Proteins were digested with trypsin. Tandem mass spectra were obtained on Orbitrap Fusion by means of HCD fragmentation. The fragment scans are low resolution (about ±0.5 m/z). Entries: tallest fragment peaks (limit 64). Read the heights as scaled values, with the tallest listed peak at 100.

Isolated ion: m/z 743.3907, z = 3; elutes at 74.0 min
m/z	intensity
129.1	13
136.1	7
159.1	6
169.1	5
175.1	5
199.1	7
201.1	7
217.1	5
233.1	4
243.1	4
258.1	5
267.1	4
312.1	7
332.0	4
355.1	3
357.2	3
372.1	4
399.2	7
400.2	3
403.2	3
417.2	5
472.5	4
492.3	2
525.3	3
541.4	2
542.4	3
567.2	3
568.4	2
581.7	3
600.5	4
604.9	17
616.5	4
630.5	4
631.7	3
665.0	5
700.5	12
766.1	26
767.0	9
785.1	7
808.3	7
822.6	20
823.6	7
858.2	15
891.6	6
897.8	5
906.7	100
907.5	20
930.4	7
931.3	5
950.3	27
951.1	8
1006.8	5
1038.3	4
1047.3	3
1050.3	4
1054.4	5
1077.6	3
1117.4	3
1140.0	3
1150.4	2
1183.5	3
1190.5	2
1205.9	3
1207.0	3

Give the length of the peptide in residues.
Residue count: 20.

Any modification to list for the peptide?
The answer is no.

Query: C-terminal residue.
Arginine, R.

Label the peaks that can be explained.
m/z 175.1: y1 +R
m/z 665.0: y11^2
m/z 766.1: y13^2 +MA
m/z 822.6: y14^2 +I
m/z 858.2: y15^2 +A
m/z 906.7: y16^2 +P
m/z 604.9: y16^3
m/z 950.3: y17^2 +S
m/z 1006.8: y18^2 +L
m/z 1050.3: y19^2 +S
m/z 217.1: b2 +ES
m/z 417.2: b4 +LS
m/z 199.1: b2-H2O
m/z 399.2: b4-H2O
m/z 700.5: y12^2 or y19^3

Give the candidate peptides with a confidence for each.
{"ESLSPAIMAQVTEAIQNNRR": "90%"}

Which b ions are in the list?
b2 and b4.

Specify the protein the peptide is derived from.
Spermatogenesis- and oogenesis-specific basic helix-loop-helix-containing protein 2 (Sohlh2, Q9D489), residues 253 to 272.

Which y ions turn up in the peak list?
y1, y11, y13, y14, y15, y16, y17, y18 and y19.

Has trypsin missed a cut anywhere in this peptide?
Number missed: 1, directly after R19.